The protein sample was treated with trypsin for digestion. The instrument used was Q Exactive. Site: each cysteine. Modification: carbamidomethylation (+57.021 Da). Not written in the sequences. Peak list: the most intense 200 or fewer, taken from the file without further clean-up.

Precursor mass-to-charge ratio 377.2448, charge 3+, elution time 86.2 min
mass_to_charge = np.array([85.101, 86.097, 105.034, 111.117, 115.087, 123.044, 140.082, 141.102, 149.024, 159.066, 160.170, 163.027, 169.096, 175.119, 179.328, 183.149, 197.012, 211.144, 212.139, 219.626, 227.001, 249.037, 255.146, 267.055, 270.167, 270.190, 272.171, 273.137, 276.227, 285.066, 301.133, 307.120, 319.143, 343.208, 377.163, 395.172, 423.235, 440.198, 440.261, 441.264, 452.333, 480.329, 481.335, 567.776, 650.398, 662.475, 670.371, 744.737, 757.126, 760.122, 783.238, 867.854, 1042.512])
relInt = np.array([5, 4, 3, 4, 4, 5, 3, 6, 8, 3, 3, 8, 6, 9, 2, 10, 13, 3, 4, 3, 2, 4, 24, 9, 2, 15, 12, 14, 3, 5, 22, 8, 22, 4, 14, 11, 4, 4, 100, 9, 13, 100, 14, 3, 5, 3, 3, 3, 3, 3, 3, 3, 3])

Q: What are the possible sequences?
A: RLPLPLPAPR, high, 99%

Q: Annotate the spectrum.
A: b4 at 480.329, y4 at 440.261, y2-NH3 at 255.146, b2 at 270.190, b4 M+1 at 481.335, a4 at 452.333, y2 at 272.171, int LP-CO at 183.149, y4 M+1 at 441.264, y1 at 175.119, int PA at 169.096, int PA-CO at 141.102, y6 at 650.398, y4-NH3 at 423.235, imm. L/I at 86.097, y3 at 343.208, int LP at 211.144

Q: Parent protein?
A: Large ribosomal subunit protein uL15/eL18 domain-containing protein (CHLRE_11g476800v5, A0A2K3D8F3), residues 285 to 294.

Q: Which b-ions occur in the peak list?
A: b2 and b4.